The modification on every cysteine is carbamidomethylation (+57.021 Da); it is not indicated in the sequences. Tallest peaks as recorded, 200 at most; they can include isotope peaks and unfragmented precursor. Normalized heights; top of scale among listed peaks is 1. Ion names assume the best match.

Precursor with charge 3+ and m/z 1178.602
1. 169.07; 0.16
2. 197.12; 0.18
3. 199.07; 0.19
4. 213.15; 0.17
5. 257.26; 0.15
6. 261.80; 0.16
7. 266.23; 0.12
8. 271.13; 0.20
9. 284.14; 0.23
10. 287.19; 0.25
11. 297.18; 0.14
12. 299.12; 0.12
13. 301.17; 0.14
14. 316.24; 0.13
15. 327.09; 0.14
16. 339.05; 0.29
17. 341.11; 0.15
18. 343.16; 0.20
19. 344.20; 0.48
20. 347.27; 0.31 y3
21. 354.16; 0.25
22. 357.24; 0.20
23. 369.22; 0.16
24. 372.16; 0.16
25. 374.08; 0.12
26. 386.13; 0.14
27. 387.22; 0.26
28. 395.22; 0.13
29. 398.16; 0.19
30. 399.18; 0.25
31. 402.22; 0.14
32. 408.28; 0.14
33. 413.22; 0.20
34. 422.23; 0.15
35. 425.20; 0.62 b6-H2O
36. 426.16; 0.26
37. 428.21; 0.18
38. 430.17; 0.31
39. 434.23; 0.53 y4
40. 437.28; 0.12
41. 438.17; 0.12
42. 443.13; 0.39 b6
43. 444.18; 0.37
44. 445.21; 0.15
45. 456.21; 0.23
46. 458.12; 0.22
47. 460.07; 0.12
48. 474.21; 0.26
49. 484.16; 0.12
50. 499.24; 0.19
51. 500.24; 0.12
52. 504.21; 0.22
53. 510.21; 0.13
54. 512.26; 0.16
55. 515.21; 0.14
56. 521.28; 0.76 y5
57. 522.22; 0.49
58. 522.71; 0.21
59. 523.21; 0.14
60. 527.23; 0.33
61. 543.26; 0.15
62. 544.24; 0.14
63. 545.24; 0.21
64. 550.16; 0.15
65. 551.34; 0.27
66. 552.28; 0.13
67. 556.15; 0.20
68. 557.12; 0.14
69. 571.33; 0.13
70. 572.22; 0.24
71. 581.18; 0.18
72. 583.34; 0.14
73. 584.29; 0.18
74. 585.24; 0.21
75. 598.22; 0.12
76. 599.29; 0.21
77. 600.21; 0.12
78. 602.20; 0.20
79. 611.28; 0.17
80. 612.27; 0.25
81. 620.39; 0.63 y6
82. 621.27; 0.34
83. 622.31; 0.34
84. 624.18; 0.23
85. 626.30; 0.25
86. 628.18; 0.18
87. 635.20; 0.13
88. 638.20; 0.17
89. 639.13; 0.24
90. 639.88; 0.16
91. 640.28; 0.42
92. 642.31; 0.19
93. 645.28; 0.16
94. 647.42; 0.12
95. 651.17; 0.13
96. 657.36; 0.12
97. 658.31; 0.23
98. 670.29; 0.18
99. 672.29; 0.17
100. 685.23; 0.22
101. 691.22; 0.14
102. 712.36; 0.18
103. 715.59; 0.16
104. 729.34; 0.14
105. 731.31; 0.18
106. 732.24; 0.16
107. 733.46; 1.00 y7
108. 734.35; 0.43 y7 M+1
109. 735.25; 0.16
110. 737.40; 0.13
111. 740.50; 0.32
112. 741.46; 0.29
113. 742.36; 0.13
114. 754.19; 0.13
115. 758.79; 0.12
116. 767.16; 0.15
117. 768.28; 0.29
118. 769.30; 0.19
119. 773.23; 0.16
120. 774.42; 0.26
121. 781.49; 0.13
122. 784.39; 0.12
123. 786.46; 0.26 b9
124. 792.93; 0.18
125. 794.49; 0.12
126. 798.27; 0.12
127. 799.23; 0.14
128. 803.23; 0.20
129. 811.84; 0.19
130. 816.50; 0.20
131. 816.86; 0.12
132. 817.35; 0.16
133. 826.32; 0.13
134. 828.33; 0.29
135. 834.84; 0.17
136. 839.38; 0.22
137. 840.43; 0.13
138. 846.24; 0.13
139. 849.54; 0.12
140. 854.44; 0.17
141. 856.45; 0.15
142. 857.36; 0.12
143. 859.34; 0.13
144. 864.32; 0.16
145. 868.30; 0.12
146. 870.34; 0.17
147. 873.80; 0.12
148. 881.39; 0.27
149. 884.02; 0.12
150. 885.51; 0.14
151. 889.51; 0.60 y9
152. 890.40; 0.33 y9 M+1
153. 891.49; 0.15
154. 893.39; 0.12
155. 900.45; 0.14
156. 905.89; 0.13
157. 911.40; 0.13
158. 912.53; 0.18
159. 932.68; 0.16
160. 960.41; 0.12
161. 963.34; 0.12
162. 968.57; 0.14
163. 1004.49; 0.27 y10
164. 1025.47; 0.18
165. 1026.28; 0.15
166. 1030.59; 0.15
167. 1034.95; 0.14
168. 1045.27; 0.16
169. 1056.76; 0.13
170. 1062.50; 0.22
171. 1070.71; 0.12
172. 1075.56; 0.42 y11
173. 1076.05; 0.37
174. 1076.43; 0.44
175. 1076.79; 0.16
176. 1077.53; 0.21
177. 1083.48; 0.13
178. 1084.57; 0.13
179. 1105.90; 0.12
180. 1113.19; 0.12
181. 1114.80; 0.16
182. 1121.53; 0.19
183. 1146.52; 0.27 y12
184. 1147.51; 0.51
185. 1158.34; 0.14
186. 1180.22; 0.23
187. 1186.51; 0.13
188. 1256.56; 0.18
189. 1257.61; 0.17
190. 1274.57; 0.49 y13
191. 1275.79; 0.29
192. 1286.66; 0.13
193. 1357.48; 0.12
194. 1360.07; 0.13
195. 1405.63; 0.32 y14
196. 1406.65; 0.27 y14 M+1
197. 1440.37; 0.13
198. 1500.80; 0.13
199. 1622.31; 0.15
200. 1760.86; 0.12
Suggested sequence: AAAAGTPVFIGSGANWENISTLMQAADGVIVSSSLK 90%
Bonds covered: 13 of 35; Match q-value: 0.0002; Protein: Photosystem I assembly BtpA (Tery_4795, Q10VH8); Position in protein: 206-241

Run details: Biological source: Trichodesmium erythraeum IMS101. Sample conditions: strain: IMS101. Cleavage enzyme: trypsin. Instrument for these spectra: Orbitrap Fusion. Fragments were measured at unit resolution, so match them within 0.5 m/z.